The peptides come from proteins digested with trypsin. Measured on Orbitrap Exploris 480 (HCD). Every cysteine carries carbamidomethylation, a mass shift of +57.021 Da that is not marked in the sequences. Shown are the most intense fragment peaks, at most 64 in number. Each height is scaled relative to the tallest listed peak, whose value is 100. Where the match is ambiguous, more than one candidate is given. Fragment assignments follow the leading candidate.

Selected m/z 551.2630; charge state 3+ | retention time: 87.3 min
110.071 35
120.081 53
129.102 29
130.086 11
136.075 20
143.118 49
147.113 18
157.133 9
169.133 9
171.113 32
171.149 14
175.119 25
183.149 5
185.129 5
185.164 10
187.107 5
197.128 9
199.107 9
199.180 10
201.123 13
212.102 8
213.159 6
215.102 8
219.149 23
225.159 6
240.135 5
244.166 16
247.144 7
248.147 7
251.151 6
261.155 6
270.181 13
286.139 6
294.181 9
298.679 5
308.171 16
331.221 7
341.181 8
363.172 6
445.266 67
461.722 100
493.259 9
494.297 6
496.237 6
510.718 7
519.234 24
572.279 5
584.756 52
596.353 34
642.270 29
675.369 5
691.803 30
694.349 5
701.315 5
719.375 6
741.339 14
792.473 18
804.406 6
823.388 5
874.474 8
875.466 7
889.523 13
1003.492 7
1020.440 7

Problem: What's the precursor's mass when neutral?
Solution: Applying (m/z − 1.00728) × 3 yields 1650.767 Da.

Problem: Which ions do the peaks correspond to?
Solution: y(1) 175.119, y(2) 331.221, y(7)²⁺ 461.722, y(8)²⁺ 519.234, y(9)²⁺ 584.756, y(10)²⁺ 642.270, y(11)²⁺ 691.803, y(12)²⁺ 741.339, b(2) 171.113, b(3) 270.181, y(4)-NH3 572.279, y(5)-NH3 701.315, y(8)-NH3 1020.440, y(8)-NH3²⁺ 510.718, a(2) 143.118, int LV-CO 185.164, int VD-CO 187.107, int LV 213.159, int VD 215.102, imm(F) 120.081

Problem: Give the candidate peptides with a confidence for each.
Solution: GLVVDMN(deam)GFEEERR (confidence 0.99)